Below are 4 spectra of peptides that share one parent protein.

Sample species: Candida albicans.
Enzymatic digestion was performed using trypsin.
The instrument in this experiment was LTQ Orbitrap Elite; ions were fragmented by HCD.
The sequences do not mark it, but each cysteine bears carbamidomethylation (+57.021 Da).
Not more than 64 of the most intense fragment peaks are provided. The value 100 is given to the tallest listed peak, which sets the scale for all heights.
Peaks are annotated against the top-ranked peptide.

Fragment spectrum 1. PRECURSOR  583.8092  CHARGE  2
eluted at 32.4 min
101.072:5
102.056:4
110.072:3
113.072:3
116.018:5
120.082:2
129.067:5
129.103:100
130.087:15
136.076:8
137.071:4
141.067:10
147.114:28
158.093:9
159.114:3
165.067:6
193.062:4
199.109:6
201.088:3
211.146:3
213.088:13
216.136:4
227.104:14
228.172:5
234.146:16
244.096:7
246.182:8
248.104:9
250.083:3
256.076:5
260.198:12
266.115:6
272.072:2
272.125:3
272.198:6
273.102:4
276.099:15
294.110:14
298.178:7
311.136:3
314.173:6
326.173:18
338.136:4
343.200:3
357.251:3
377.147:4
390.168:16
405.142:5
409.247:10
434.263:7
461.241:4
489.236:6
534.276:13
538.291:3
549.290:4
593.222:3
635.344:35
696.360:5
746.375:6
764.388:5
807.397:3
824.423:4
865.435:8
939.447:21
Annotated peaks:
m/z 147.11: y1 +K
m/z 234.15: y2 +S
m/z 434.26: y4 +SI
m/z 549.29: y5 +D
m/z 696.36: y6 +F
m/z 824.42: y7 +Q
m/z 939.45: y8 +D
m/z 534.28: y9 2+ +K
m/z 228.17: b2 +VK
m/z 343.20: b3 +D
m/z 129.10: y1-H2O
m/z 130.09: y1-NH3
m/z 216.14: y2-H2O
m/z 807.40: y7-NH3
m/z 211.15: b2-NH3
m/z 326.17: b3-NH3
m/z 101.07: imm(Q)
m/z 120.08: imm(F)
Proposed peptide: VKDQFDSISK
Posterior probability: 99%

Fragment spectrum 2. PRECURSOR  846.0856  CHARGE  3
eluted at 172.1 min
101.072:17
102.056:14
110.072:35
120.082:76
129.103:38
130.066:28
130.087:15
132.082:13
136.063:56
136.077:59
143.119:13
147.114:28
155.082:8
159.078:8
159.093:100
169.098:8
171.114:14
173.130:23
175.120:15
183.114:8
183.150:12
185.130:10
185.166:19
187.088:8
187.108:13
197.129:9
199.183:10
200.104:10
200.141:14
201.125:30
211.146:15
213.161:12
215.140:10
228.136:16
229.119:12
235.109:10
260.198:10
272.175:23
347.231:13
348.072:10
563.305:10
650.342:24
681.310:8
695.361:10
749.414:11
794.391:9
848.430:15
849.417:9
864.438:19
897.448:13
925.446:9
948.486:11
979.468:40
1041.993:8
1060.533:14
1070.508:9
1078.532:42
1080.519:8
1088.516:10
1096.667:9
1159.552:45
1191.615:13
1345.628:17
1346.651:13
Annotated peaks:
m/z 147.11: y1 +K
m/z 260.20: y2 +I
m/z 347.23: y3 +S
m/z 563.31: y5 +TD
m/z 650.34: y6 +S
m/z 749.41: y7 +V
m/z 864.44: y8 +D
m/z 979.47: y9 +D
m/z 1078.53: y10 +V
m/z 1191.62: y11 +I
m/z 695.36: b6
m/z 925.45: b8 +ET
m/z 1088.52: b9 +Y
m/z 1159.55: b10 +A
m/z 1345.63: b11 +W
m/z 129.10: y1-H2O
m/z 130.09: y1-NH3
m/z 1060.53: y10-H2O
m/z 1070.51: b9-H2O
m/z 235.11: a2
m/z 897.45: a8
m/z 169.10: internal VS-H2O
m/z 173.13: internal SI-CO
m/z 183.11: internal SI-H2O
m/z 185.17: internal IV-CO
m/z 187.11: internal VS
m/z 197.13: internal PV
m/z 201.13: internal SI
m/z 213.16: internal IV
m/z 229.12: internal VE
m/z 102.06: imm(E)
m/z 110.07: imm(H)
m/z 120.08: imm(F)
m/z 136.08: imm(Y)
m/z 159.09: imm(W)
Proposed peptide: FDPVHVETYAWIVDDVSTDSIK
Posterior probability: 99%

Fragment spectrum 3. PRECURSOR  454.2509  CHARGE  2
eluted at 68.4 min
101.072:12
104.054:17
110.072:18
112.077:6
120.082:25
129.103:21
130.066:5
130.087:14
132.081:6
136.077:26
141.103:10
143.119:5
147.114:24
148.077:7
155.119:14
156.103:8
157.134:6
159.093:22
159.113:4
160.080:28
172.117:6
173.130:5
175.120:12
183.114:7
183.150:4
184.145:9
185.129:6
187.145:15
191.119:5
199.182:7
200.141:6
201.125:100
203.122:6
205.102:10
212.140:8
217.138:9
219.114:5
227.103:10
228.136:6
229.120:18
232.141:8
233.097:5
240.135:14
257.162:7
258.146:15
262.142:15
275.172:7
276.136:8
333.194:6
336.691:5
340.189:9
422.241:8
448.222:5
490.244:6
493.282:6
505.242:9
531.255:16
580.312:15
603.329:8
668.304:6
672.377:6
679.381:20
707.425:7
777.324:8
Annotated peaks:
m/z 147.11: y1 +K
m/z 275.17: y2 +Q
m/z 422.24: y3 +F
m/z 493.28: y4 +A
m/z 580.31: y5 +S
m/z 679.38: y6 +V
m/z 229.12: b2 +DI
m/z 129.10: y1-H2O
m/z 130.09: y1-NH3
m/z 257.16: y2-H2O
m/z 258.15: y2-NH3
m/z 201.13: a2
m/z 101.07: imm(Q)
m/z 120.08: imm(F)
Proposed peptide: DIVSAFQK
Posterior probability: 99%

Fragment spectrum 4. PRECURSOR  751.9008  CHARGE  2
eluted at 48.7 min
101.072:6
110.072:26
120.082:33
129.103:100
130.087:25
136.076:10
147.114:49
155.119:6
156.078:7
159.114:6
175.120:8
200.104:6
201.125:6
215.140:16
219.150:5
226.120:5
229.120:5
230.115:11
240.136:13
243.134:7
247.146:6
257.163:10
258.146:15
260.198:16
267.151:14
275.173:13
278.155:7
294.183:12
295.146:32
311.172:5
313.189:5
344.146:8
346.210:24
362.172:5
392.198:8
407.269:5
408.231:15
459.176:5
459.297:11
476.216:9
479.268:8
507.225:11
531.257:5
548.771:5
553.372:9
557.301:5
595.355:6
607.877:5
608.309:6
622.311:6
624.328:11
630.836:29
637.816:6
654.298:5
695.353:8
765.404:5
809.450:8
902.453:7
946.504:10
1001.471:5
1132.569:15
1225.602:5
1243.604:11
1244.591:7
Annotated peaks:
m/z 147.11: y1 +K
m/z 260.20: y2 +I
m/z 407.27: y3 +F
m/z 595.36: y5 +TS
m/z 809.45: y7 +DV
m/z 946.50: y8 +H
m/z 1132.57: y10 +GE
m/z 630.84: y11 2+ +K
m/z 695.35: y12 2+ +E
m/z 243.13: b2 +LE
m/z 557.30: b5 +KGE
m/z 548.77: b10 2+
m/z 1243.60: b11 +F
m/z 622.31: b11 2+
m/z 129.10: y1-H2O
m/z 130.09: y1-NH3
m/z 1225.60: b11-H2O
m/z 215.14: a2
m/z 110.07: imm(H)
m/z 120.08: imm(F)
Proposed peptide: LEKGEHDVTSFIK
Posterior probability: 99%

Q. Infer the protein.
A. Meiotic sister chromatid recombination protein 1 (CAALFM_CR09140CA, A0A1D8PTW2).

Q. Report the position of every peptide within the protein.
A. VKDQFDSISK (139-148), FDPVHVETYAWIVDDVSTDSIK (360-381), DIVSAFQK (397-404), LEKGEHDVTSFIK (506-518).

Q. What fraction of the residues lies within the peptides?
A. 53 of the 788 residues, or 7%.